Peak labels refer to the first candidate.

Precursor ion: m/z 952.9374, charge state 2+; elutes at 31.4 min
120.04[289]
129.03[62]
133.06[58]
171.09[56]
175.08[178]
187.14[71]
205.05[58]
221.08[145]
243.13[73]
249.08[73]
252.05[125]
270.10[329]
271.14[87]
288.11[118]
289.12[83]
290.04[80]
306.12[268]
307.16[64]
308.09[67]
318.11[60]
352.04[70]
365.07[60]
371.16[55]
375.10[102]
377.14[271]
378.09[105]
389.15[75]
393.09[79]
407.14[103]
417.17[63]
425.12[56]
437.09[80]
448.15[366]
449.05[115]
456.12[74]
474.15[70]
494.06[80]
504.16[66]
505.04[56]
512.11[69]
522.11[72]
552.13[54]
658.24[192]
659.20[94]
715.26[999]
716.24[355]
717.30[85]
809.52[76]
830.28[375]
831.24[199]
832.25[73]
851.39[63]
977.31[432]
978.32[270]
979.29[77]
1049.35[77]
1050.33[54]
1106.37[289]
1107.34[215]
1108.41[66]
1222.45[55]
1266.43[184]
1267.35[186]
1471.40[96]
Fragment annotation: y1 (175.08) | y2 (306.12) | y3 (377.14) | y4 (448.15) | y6 (658.24) | y7 (715.26) | y8 (830.28) | y9 (977.31) | y10 (1106.37) | y11 (1266.43) | b2 (187.14) | b3 (288.11) | b3-H2O (270.10) | b4-H2O (417.17) | b5-H2O (474.15) | a4 (407.14) | imm. F (120.04) | y4 iso1 (449.05) | y6 iso1 (659.20) | y7 iso1 (716.24) | y8 iso1 (831.24) | y9 iso1 (978.32) | y10 iso1 (1107.34)
Likeliest peptide: VSTFGFC[Carbamidomethyl]EFDGPIAAMR
Assignment confidence: 99%
Modified residues: carbamidomethylation on C7
Monoisotopic mass: 1903.8597 Da
Bonds covered: 12 of 16
Protein match: BcDNA.LD23634 (BcDNA.LD23634, Q9V3Y5)
Protein positions: 93-109
Taxon: Drosophila melanogaster
Neutral mass: 1903.860 Da
Order taken from the database: V1-S2, F4-F6, P12-I13

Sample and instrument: Species listed for the study: Drosophila melanogaster and Homo sapiens. Sample conditions: strain: S2. Peptides were produced with trypsin as the protease. MS used: Orbitrap Fusion. Expect fragment mass errors of up to 0.5 m/z.